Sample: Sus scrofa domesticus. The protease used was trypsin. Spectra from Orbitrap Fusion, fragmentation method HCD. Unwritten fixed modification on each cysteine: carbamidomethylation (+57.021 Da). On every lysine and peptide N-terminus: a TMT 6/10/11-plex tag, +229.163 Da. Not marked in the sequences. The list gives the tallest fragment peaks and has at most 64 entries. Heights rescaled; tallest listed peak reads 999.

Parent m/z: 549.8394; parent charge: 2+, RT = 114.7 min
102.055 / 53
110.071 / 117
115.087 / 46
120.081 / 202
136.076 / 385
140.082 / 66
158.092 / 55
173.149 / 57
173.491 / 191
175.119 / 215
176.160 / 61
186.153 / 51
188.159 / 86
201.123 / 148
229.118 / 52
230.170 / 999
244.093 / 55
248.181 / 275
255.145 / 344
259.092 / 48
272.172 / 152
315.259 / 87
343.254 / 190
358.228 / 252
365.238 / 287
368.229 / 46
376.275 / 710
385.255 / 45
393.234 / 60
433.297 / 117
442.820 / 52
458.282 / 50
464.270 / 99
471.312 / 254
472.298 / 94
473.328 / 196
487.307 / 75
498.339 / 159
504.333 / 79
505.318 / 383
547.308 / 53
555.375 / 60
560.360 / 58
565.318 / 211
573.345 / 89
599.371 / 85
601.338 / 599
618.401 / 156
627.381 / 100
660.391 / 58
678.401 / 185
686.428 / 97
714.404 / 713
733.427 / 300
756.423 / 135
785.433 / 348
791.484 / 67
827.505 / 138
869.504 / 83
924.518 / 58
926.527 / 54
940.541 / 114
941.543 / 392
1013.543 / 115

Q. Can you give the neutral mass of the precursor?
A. It is 1097.664 Da, since (m/z − 1.00728) × 2 gives that value.

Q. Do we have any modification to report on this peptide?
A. Nope.

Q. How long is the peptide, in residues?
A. It has 7 residues.

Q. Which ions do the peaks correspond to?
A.
y1 +R: 175.119
y2 +P: 272.172
y3 +L: 385.255
y4 +I: 498.339
y5 +E: 627.381
y6 +E: 756.423
b1 +L: 343.254
b2 +E: 472.298
b3 +E: 601.338
b5 +IL: 827.505
y1-NH3: 158.092
y2-NH3: 255.145
y3-NH3: 368.229
a1: 315.259
a3: 573.345
E immonium: 102.055
intact tag: 230.170

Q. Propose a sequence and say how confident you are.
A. LEEILPR (99%)

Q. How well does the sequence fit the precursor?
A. Taking 549.8397 as the calculated m/z, the error equals -0.5 ppm.

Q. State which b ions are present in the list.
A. b1, b2, b3 and b5.